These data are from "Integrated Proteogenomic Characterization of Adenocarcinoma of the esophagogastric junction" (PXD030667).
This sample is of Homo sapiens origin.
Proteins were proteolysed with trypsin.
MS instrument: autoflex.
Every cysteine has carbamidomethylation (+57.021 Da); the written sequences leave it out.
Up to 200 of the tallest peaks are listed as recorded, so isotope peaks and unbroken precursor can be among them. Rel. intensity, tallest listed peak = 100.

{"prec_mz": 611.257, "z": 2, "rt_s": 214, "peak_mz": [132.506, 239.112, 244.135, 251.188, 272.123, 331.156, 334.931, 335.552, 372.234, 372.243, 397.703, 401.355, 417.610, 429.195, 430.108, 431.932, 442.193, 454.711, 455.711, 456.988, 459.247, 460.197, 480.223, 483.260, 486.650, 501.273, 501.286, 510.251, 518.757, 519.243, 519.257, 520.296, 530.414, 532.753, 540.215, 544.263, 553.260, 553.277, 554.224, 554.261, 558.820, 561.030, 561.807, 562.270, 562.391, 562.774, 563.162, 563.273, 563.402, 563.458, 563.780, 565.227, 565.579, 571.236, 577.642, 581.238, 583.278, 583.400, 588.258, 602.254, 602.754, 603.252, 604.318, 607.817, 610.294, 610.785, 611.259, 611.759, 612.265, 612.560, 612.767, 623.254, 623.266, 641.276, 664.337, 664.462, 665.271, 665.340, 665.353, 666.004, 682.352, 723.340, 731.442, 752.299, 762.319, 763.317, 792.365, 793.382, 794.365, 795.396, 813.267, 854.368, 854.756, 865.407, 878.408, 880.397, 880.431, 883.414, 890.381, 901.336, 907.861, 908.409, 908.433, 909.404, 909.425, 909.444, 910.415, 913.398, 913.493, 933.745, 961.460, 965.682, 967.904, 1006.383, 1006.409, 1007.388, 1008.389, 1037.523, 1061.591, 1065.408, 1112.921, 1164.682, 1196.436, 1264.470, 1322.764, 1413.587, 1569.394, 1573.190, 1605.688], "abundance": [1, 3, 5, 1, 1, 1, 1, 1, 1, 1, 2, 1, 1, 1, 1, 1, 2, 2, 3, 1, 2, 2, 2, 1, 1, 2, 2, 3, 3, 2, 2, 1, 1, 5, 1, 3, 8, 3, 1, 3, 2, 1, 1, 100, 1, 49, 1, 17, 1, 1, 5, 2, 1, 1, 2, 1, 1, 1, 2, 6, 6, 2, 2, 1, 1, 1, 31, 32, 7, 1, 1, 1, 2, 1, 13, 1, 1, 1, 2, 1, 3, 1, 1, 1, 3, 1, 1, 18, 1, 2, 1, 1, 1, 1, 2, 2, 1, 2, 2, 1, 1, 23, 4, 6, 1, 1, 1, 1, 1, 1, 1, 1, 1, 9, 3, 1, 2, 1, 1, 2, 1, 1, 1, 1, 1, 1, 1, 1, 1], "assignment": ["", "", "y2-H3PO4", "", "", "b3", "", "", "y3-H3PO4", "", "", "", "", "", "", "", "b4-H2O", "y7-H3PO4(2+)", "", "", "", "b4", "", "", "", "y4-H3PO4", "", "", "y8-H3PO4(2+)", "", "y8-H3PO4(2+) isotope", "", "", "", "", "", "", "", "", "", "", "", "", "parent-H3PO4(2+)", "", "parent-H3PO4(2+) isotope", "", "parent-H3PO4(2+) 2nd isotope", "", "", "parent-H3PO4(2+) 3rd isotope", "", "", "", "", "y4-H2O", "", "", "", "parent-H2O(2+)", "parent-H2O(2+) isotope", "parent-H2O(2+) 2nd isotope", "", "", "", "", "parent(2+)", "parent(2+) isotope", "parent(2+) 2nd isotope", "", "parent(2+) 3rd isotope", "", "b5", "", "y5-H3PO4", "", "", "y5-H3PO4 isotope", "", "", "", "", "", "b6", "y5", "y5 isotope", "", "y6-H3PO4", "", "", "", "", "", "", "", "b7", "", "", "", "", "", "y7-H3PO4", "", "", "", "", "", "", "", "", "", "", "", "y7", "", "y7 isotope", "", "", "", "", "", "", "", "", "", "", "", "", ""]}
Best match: SKDEYEKS[Phospho]R
Chance of being right: 99%
Modifications: phosphorylation on S8; Formula: C47H77N14O22P; Theoretical neutral mass: 1220.5074 Da; Backbone bonds with an ion: 6 of 8; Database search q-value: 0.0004; From protein: Serine/arginine-rich splicing factor 6 (SRSF6, Q13247); Location: 265-273; Precursor neutral mass: 1220.499 Da; Order not fixed by the main ion series: S1-K2, S8-R9